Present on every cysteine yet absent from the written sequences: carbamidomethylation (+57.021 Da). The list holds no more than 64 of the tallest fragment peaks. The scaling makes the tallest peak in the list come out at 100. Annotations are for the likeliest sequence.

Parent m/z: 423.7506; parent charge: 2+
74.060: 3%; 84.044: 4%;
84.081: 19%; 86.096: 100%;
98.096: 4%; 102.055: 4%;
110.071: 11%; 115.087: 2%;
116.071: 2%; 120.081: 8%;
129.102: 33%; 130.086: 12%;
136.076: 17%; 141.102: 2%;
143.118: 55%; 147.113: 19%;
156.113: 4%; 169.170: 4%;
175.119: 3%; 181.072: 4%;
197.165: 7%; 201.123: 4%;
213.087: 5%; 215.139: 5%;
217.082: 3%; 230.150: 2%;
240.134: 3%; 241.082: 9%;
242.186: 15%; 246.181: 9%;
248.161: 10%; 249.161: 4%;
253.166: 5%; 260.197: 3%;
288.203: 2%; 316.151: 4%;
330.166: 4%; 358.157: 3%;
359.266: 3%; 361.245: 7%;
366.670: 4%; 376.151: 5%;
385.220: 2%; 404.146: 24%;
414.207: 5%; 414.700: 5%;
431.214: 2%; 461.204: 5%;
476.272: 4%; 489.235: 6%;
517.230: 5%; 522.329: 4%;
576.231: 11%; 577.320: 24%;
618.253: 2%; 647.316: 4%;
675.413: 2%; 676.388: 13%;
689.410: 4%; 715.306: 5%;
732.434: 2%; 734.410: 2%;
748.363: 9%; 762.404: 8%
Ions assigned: T immonium (74.060) | K-NH3 immonium (84.081) | L/I immonium (86.096) | y1-H2O (129.102) | y1-NH3 (130.086) | a1 (143.118) | y1 (147.113) | a2 (230.150) | b2-H2O (240.134) | y2 (248.161) | y2 iso1 (249.161) | internal SIN(+0.98) (316.151) | internal N(+0.98)IT (330.166) | y3 (361.245) | y4 (476.272) | y6 (676.388)
Candidates, best first:
  (+42.01)-KSIN(+0.98)ITK 99%
PTMs: acetylation on the N-terminus and deamidation on N4; Formula: C37H67N9O13; Bond coverage: 5 of 6; Observed mass: 845.487 Da

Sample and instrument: Sample source (organism): Borreliella burgdorferi. Recorded for this sample: run type: fraction series; strain: B31-5A4; extract: total proteome, high pH reversed-phase fractionation; fraction: fraction 1.